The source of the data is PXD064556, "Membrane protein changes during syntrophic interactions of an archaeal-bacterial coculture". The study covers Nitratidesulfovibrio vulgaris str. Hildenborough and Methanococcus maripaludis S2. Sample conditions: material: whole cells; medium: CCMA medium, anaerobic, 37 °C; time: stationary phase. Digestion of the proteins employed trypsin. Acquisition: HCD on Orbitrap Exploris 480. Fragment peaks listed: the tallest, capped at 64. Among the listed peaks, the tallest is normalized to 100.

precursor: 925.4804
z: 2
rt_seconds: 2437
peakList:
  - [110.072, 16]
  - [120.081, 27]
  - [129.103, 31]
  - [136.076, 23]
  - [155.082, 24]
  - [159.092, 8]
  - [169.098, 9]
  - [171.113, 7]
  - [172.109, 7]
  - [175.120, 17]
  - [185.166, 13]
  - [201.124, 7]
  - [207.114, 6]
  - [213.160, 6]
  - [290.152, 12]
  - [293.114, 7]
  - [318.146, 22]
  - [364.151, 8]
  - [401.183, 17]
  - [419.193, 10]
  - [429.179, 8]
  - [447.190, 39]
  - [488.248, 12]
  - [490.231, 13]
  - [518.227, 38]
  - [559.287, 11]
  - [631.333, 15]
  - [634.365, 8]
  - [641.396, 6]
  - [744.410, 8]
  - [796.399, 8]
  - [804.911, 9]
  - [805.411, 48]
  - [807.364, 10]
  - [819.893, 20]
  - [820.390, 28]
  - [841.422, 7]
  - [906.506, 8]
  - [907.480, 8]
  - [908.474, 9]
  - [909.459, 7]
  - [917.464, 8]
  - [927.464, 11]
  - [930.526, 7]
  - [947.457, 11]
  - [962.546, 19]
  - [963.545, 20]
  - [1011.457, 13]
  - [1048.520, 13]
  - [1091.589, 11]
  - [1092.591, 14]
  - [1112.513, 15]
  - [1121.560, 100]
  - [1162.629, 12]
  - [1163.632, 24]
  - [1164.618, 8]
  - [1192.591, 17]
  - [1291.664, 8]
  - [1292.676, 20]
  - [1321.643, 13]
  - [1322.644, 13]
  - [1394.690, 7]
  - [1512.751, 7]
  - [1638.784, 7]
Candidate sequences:
1. LGAPGYEAEGSALAGFLAR	fairly confident
Elemental formula: C83H128N22O26; Bond coverage: 8 of 18; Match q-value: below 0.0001
Labelled peaks: 120.081 [imm(F)], 136.076 [imm(Y)], 171.113 [b2], 175.120 [y1], 559.287 [b6], 634.365 [y6], 796.399 [y16-NH3²⁺], 804.911 [y16²⁺], 962.546 [y10], 963.545 [y10 isotope], 1091.589 [y11], 1092.591 [y11 isotope], 1162.629 [y12], 1291.664 [y13]